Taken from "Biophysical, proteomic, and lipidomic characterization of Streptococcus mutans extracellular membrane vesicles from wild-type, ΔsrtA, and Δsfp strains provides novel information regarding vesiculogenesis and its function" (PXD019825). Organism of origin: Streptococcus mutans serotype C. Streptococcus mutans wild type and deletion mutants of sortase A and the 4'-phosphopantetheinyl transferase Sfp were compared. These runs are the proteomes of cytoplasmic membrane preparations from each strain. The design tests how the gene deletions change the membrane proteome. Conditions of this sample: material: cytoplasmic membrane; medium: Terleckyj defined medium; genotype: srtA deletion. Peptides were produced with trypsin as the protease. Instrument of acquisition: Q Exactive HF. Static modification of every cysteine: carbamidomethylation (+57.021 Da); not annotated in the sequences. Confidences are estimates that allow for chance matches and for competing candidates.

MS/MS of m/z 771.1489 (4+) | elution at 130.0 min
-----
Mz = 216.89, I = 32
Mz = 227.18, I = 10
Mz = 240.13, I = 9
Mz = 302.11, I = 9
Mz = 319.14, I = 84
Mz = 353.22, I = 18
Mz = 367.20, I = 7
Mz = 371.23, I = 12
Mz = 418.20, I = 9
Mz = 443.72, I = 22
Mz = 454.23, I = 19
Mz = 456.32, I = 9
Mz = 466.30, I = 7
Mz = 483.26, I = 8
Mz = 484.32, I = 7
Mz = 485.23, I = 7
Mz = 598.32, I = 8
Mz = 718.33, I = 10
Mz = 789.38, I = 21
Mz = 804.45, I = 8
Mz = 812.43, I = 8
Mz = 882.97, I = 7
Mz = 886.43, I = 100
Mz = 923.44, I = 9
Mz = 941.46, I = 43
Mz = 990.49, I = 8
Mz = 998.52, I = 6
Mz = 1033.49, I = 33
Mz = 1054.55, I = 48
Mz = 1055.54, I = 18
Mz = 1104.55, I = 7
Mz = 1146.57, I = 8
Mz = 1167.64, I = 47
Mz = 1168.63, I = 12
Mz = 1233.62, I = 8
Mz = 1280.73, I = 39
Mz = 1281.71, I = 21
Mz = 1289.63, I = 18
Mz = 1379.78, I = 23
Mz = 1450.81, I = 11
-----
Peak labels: b7 at 886.43, b7²⁺ at 443.72, b8 +F at 1033.49, b10 +TV at 1233.62
Suggested sequence: NEQVWKTFTVILEQFHTIFGQEKMK (about even, 60%); alternatively something else (about even, 40%)
Observed mass: 3080.566 Da
Likely also present: NGFVMGEGAAVLILESLEHAQK, 3+, precursor 771.73. Ions: b3 at 319.14, b4 at 418.20, y7 at 812.43, y9 at 1054.55, b12 at 1146.57, y10 at 1167.64, y11 at 1280.73